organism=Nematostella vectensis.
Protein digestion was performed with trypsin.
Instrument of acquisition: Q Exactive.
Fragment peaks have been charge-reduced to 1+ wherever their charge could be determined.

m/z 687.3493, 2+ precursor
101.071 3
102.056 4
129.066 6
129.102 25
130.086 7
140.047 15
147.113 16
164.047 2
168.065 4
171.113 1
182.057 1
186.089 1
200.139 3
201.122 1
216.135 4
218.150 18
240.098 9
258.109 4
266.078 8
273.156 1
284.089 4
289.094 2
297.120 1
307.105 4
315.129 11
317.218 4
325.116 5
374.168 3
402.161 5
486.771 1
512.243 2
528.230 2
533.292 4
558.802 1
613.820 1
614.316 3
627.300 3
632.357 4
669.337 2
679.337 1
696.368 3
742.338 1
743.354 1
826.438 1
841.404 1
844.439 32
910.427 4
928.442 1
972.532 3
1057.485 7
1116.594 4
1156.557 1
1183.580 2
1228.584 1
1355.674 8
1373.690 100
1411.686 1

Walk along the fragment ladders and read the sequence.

The precursor's neutral mass is 1372.684 Da, given m/z 687.3493 and charge 2+.

With water plus a proton (19.018) as the starting point, the y ladder from the C-terminus reads:
y1 147.113: +128.095 = K
y2 218.150: +71.037 = A
y3 317.218: +99.068 = V
y5 533.292: +216.074 = a gap that could be D + T, or E + S
y6 632.357: +99.065 = V
y8 844.439: +212.082 = a gap that could be D + P
y9 972.532: +128.093 = K
y11 1116.594: +144.062 = a gap that could be G + S
The gap from the last y ion to the whole peptide (MH+) is 257.10, which corresponds to a gap that could be A + W, or C(+57.02) + P, or E + Q

The b ions, taken from the N-terminus, build up from a proton (1.007):
b2 258.109: +257.102 = a gap that could be A + W, or C(+57.02) + P, or E + Q
b3 315.129: +57.020 = G
b4 402.161: +87.032 = S
b6 627.300: +225.139 = a gap that could be K + P
b7 742.338: +115.038 = D
b8 841.404: +99.066 = V
b9 928.442: +87.038 = S
b10 1057.485: +129.043 = E
b11 1156.557: +99.072 = V
Gap from the last b ion to MH+ - H2O: 199.12 = a gap that could be A + K

The complement of y 844.439 lies 97.04 from b 627.300: P

From these steps alone: [gap 257.102]GSKPDVSEVAK.

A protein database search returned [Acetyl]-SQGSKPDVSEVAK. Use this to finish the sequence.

257.102 = [Acetyl]-SQ (calculated 257.101)
Peptide mass: 1372.683 Da (calculated).

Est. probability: 99%
Marked peaks: 1373.690 = prec; 844.439 = y8; 129.102 = y1-H2O; 218.150 = y2; 147.113 = y1; 315.129 = b3; 240.098 = b2-H2O; 130.086 = y1-NH3; 1057.485 = b10; 402.161 = b4; 216.135 = internal SK; 102.056 = a1; 533.292 = y5; 258.109 = b2; 910.427 = b9-H2O; 1116.594 = y11; 632.357 = y6; 317.218 = y3; 614.316 = y12-NH3^2; 374.168 = a4; 200.139 = y2-H2O; 627.300 = b6; 972.532 = y9; 101.071 = immonium Q; 528.230 = internal PDVSE; 512.243 = b5-H2O; 826.438 = y8-H2O; 186.089 = internal QG; 742.338 = b7; 558.802 = y11^2; 928.442 = b9; 1156.557 = b11; 841.404 = b8; 613.820 = y12-H2O^2; 486.771 = y9^2; 297.120 = b3-H2O; 171.113 = internal VA; 273.156 = internal GSK; 201.122 = y2-NH3